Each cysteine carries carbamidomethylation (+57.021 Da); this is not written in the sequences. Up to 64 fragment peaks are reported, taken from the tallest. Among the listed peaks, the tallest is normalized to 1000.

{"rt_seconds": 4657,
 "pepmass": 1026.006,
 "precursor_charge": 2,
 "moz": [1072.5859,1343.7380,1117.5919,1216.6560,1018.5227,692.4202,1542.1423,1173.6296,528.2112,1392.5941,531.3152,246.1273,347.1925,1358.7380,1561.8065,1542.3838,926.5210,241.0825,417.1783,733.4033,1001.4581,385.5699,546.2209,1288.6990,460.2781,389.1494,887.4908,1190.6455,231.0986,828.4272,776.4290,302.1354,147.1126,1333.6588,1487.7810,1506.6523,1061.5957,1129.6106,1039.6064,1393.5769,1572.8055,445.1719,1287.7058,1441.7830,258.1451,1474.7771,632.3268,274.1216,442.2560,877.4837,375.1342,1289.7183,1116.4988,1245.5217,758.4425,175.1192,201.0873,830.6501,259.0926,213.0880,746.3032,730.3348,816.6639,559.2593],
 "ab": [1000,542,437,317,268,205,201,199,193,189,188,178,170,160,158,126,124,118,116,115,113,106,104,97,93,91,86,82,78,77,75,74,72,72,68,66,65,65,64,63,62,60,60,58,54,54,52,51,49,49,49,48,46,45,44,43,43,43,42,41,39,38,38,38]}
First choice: EEGFTEAAVVMENIAIAEK (0.99)
Modified residues: none; Formula: C89H143N21O32S; Calculated mass: 2049.9929 Da; Backbone bonds with an ion: 13 of 18; Source protein: Rubrerythrin (rbr, A0A0B7GXI4); Location: 111-129; Precursor neutral mass: 2049.997 Da; Residues whose order the peaks leave open: G3-T5, N13-I14, A17-E18
Fragment matches:
y1: 147.1126
a2: 231.0986
b2-H2O: 241.0825
y2-H2O: 258.1451
b2: 259.0926
int. TEA: 302.1354
y3: 347.1925
int. MEN: 375.1342
b4-H2O: 445.1719
y4: 460.2781
y5: 531.3152
b5-H2O: 546.2209
b7-H2O: 746.3032
y7: 758.4425
y8: 887.4908
y9: 1018.5227
y10: 1117.5919
y11: 1216.6560
y12: 1287.7058
y13: 1358.7380
y14: 1487.7810
Looks chimeric with: CIDTSMGLTPLEGLVMGTR/2 at m/z 1026.01, with y1 175.1192, b2 274.1216, b3 389.1494, y7 733.4033, y10 1072.5859, y11 1173.6296, y13 1343.7380, y14 1474.7771, y15 1561.8065

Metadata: Conditions of this sample: organism: Treponema phagedenis; material: cell pellet. Enzymatic digestion was performed using trypsin. The instrument used was Q Exactive.